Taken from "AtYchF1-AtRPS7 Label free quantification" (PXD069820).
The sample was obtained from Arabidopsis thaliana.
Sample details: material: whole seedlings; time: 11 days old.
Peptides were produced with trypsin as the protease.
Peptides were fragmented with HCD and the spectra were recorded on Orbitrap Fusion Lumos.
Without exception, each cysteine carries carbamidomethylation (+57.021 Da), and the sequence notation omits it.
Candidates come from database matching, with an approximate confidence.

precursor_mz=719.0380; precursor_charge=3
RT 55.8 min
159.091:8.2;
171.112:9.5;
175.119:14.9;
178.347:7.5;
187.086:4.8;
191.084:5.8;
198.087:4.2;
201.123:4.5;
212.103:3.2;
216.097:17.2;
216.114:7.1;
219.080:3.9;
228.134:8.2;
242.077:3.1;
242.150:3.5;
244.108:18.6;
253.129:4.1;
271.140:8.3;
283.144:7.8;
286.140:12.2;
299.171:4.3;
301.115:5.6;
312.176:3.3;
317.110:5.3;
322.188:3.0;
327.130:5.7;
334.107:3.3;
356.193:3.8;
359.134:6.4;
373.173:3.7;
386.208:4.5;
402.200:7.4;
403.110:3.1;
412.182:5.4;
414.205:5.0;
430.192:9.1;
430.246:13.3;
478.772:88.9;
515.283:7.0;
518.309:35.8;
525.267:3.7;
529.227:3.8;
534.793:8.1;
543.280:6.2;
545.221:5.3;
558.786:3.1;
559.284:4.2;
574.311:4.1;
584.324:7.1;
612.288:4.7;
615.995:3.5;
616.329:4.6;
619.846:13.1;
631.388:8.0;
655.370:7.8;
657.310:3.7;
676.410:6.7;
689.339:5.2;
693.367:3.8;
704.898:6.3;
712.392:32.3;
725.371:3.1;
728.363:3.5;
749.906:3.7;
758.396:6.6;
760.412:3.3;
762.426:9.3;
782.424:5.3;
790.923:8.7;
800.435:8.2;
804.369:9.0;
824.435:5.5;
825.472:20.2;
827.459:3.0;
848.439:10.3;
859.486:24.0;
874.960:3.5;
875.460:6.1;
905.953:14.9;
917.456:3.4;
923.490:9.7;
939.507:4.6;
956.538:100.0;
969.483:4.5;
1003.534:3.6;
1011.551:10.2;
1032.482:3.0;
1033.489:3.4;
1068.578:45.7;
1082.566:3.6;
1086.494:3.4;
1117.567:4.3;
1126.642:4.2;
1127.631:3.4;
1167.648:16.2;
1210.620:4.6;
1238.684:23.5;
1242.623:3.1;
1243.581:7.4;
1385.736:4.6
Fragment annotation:
175.119: y1
518.309: y5
631.388: y6
762.426: y7
859.486: y8
430.246: y8^2+
956.538: y9
478.772: y9^2+
1126.642: y11
1385.736: y14
693.367: y14^2+
749.906: y15^2+
244.108: b2
359.134: b3
657.310: b6
1086.494: b11
939.507: y9-17
216.114: a2
198.087: TGG-18 internal
216.097: TGG internal
299.171: QGI internal
301.115: DQG internal
317.110: GSDG internal
373.173: LGSD internal
159.091: imm W
Likeliest peptide: GWDQGILGSDGIPPMLTGGKR 99%
PTMs: none
Error: +1.4 ppm
Share of listed intensity explained: 43%
Neutral mass: 2154.092 Da
Order not shown by the fragments: G1-W2, Q4-I6, G8-D10, T17-K20
Likely co-fragmented peptide: GLDIPHVAHVVNFDLPNDIDDYVHR (4+), giving b2 171.112, b3 286.140, y2 312.176, y4 574.311, y5 689.339, y6 804.369, y7 917.456, y8 1032.482, y10 1243.581